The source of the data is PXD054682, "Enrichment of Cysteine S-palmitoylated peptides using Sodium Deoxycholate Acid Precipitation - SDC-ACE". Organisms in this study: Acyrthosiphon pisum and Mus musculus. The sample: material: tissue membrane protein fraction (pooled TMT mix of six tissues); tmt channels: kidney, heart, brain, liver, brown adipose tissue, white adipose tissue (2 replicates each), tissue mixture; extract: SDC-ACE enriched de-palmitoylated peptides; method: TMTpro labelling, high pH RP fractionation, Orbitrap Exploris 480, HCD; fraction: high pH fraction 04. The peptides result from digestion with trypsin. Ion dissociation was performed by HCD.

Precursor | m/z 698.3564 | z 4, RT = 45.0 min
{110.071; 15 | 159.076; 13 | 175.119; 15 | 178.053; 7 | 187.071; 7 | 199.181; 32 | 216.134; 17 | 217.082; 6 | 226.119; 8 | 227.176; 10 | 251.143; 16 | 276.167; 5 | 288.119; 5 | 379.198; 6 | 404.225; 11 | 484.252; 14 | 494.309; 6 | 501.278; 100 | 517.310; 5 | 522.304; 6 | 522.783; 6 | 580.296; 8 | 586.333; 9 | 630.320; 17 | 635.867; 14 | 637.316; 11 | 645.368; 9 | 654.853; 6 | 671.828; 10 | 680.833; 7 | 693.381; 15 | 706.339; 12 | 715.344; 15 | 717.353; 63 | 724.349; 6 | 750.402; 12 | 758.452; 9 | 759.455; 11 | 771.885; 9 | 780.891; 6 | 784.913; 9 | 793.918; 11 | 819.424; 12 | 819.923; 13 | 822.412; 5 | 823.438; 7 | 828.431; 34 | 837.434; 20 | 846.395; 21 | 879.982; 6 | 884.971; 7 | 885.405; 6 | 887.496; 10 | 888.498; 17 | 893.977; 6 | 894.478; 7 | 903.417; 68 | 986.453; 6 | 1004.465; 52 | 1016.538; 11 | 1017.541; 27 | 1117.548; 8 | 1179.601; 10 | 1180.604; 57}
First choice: IISAHGC(+57.02)K(+304.21)VDNSSLTGESEPQTR
Chance of being right: 0.99
Other possibilities: none
Modifications: carbamidomethylation on C7 and a TMTpro tag on K8
Molecular formula: C109[13C]7H193N33[15N]2O42S
Bonds covered: 17 of 22
Protein: Sodium/potassium-transporting ATPase subunit alpha-3 (Atp1a3, Q6PIC6)
Taxon: Mus musculus
Neutral mass: 2789.396 Da
Annotated peaks: {"501.278": "y4", "903.417": "y8", "717.353": "y6", "1004.465": "y9", "828.431": "b13-H2O++", "199.181": "a2", "846.395": "y7", "837.434": "b13++", "630.320": "y5", "251.143": "y4++", "110.071": "immonium H", "693.381": "b10++", "175.119": "y1", "484.252": "y4-NH3", "635.867": "b9++", "159.076": "SA internal", "750.402": "b11++", "404.225": "y3", "793.918": "b12++", "227.176": "b2", "586.333": "b8++", "784.913": "b12-H2O++", "226.119": "PQ internal", "1117.548": "y10", "187.071": "GE internal", "894.478": "b14++ isotope", "884.971": "b14-H2O++", "522.304": "b5", "494.309": "a5", "217.082": "ES internal", "986.453": "y9-H2O", "885.405": "y8-H2O", "893.977": "b14++", "276.167": "y2", "288.119": "TGE internal"}